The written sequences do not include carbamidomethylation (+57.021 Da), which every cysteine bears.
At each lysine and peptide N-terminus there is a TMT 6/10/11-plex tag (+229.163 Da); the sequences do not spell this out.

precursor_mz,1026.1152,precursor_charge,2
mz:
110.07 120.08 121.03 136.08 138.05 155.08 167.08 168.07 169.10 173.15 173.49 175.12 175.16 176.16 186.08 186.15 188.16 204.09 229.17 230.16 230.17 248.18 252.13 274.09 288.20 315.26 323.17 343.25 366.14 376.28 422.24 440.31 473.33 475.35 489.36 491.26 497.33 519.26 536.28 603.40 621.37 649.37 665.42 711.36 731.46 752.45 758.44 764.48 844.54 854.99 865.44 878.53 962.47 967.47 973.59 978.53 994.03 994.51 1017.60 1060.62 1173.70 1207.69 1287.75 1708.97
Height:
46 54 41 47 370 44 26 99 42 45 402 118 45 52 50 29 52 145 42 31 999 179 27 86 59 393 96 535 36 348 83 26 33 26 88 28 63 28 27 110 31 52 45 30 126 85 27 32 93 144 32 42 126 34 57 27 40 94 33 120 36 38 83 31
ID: LPGPAVNLSEIQNIK (almost certain)
Modified residues: only the fixed ones
Elemental formula: C87[13C]8H161N21[15N]2O26
Monoisotopic mass: 2050.2192 Da
Precursor error: -1.6 ppm
Backbone bonds with an ion: 13 of 14
Protein match: Small muscular protein (SMPX, Q0MUU2)
Protein positions: 61-75
Peak identities:
376.28,y_1
489.36,y_2
603.40,y_3
731.46,y_4
844.54,y_5
973.59,y_6
1060.62,y_7
1173.70,y_8
1287.75,y_9
1708.97,y_14
854.99,y_14++
343.25,b_1
440.31,b_2
497.33,b_3
665.42,b_5
764.48,b_6
878.53,b_7
1207.69,b_10
315.26,a_1
1017.60,precursor-NH3++
252.13,int. PGP
323.17,int. PGPA
422.24,int. PGPAV
536.28,int. PGPAVN
230.17,tag ion

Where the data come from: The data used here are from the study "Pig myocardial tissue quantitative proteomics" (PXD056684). organism=Sus scrofa domesticus. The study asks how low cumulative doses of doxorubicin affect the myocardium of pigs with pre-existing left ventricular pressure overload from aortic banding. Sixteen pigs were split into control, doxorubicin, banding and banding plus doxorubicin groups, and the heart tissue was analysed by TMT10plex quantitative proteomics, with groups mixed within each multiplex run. Sample details: strain: Large White; material: myocardial tissue. Proteolytic enzyme: trypsin. Spectra from Orbitrap Fusion, fragmentation method HCD.